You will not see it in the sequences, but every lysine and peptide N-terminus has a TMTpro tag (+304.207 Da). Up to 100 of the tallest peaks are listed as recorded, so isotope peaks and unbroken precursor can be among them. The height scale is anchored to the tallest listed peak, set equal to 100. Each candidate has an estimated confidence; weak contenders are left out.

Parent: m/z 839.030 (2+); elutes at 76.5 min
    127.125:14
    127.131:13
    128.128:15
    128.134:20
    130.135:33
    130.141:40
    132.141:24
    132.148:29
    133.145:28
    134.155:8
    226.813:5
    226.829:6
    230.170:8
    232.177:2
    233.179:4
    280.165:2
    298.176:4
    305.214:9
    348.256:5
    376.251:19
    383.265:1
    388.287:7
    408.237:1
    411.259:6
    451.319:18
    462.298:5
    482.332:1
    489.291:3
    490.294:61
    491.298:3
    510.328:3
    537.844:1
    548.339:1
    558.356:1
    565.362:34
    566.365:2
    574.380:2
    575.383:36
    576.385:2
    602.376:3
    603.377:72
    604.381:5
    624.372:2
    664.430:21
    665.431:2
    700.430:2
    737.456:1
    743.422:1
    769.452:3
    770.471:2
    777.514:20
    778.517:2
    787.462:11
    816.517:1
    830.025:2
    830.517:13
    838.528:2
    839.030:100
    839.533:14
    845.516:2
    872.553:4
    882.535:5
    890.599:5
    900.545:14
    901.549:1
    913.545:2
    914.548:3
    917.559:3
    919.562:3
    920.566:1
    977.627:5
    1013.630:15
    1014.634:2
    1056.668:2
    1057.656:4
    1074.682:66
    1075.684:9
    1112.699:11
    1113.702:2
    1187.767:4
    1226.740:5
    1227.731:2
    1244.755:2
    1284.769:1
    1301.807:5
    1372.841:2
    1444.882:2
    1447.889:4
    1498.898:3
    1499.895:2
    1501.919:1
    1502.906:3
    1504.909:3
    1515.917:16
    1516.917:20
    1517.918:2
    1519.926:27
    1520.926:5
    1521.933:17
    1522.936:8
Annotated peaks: prec^2 839.030, b3 603.377, y7 1074.682, b2 490.294, tag reporter 130.141, a3 575.383, y2 565.362, tag reporter 130.135, tag reporter 132.148, tag reporter 133.145, tag reporter 132.141, y3 664.430, tag reporter 128.134, y4 777.514, b1 376.251, y1 451.319, b7 1013.630, tag reporter 128.128, tag reporter 127.125, b6 900.545, prec^2 isotope 839.533, prec-NH3^2 830.517, tag reporter 127.131, b8 1112.699, b5 787.462, cleaved tag 305.214, y7 isotope 1075.684, tag reporter 134.155, internal IPSI 411.259, a1 348.256, y5 890.599, b6-H2O 882.535, b9 1226.740, a2 462.298, b3 isotope 604.381, y6 977.627, y9 1301.807, y7-NH3 1057.656, y8 1187.767, a6 872.553, internal IPS 298.176, internal PSILV 510.328, b5-H2O 769.452, b2 isotope 491.298, y7-H2O 1056.668, b7 isotope 1014.634, b4 700.430, a3 isotope 576.385, prec-H2O^2 830.025, internal IPS-H2O 280.165, y3 isotope 665.431, y4 isotope 778.517, y2 isotope 566.365, internal PSILVN 624.372, b8 isotope 1113.702, y2-NH3 548.339, b6 isotope 901.549, y7^2 537.844
Interpretation: ANIPSILVNK (prob. 50%) / ANIPSIIVNK (prob. 50%)

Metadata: Sample organism: Bdellovibrio bacteriovorus HD100. The proteins were cleaved with trypsin. The experiment used Orbitrap Fusion Lumos as its mass spectrometer.